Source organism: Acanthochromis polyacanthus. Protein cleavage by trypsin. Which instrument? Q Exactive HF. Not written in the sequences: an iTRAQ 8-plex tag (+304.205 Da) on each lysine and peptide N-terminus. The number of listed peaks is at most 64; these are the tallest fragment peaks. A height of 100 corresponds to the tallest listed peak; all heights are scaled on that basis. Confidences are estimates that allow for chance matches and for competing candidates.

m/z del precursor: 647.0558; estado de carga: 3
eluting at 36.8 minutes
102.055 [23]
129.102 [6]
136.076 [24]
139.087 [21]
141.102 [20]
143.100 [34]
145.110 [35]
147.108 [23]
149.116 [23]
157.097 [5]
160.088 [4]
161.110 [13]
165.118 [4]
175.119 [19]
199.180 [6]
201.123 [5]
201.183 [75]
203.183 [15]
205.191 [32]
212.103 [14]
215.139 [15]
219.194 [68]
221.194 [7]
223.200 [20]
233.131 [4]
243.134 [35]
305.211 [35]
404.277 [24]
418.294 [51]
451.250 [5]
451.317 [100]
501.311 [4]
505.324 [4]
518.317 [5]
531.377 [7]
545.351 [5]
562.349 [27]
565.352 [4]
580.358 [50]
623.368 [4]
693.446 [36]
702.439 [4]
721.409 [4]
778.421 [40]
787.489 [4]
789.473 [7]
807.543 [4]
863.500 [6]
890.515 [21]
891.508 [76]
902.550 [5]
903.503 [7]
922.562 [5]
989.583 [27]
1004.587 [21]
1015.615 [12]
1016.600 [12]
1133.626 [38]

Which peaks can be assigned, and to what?
451.317 = y1 +K, 580.358 = y2 +E, 693.446 = y3 +L, 418.294 = b1 +I, 505.324 = b2 +S, 721.409 = b4 +ES, 778.421 = b5 +G, 891.508 = b6 +L, 1004.587 = b7 +I, 1133.626 = b8 +E, 562.349 = y2-H2O, 102.055 = imm E, 305.211 = intact tag

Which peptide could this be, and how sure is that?
ISESGLIEILEK
Conf.: 99%